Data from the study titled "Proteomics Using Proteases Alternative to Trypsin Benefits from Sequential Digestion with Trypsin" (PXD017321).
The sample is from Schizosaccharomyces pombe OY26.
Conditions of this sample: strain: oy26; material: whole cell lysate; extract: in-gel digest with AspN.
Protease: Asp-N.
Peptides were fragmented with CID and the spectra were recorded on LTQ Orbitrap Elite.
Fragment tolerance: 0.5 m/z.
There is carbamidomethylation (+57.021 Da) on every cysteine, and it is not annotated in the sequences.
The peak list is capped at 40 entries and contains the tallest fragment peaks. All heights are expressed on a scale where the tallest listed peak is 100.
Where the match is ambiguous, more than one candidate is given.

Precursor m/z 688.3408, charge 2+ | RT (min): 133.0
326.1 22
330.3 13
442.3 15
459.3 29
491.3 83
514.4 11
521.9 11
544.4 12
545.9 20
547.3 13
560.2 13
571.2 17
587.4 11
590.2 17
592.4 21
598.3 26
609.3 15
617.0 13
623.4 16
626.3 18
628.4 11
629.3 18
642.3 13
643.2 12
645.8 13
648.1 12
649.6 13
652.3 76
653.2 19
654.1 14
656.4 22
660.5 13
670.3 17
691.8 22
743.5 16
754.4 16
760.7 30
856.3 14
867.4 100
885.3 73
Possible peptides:
#1 (ac)-SAQIENSIPLDF	fairly confident, 90%
Molecular formula: C61H94N14O22 | Theoretical neutral mass: 1374.6667 Da | Share of listed intensity explained: 33% | Backbone bonds with an ion: 3 of 11 | Taxon: Schizosaccharomyces pombe | Precursor neutral mass: 1374.667 Da
Peak assignments:
491.3,y4
442.3,b4
571.2,b5
885.3,b8
754.4,b7-H2O
867.4,b8-H2O